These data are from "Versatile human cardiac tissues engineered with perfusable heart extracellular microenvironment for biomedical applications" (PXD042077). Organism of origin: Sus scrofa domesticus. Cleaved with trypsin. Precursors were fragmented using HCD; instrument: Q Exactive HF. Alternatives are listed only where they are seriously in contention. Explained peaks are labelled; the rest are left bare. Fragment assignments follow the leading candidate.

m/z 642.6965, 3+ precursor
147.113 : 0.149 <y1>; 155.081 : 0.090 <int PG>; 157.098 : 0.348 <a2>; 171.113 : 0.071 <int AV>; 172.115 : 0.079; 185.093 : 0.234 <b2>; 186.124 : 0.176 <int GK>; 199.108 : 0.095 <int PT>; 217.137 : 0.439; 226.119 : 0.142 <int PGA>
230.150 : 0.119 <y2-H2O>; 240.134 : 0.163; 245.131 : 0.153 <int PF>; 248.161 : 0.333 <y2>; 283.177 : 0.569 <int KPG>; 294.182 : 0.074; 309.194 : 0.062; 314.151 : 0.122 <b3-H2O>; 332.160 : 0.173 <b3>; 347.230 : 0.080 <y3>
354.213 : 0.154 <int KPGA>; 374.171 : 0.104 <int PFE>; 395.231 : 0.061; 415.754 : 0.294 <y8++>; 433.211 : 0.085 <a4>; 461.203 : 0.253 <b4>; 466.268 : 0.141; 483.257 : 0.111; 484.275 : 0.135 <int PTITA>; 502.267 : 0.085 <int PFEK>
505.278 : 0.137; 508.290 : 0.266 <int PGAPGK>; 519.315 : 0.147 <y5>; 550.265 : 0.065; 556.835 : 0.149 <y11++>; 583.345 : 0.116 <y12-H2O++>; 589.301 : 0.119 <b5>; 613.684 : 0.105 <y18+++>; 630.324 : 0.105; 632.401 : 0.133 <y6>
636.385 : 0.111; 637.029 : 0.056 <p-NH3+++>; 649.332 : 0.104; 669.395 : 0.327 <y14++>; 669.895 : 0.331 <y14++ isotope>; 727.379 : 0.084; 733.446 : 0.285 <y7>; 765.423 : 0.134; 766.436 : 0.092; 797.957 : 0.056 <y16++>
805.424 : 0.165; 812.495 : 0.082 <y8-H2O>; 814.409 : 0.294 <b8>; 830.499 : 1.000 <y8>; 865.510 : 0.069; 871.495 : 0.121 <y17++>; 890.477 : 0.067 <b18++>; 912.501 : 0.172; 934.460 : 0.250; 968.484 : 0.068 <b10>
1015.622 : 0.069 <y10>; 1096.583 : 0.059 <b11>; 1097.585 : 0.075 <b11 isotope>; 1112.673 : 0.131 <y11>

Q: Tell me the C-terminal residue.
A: Lysine [K].

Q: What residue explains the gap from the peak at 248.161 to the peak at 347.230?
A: Difference 99.069, in line with valine (V) (residue mass 99.068).

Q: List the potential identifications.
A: SPFEKPGAPGKPTITAVTK
P(correct): 0.99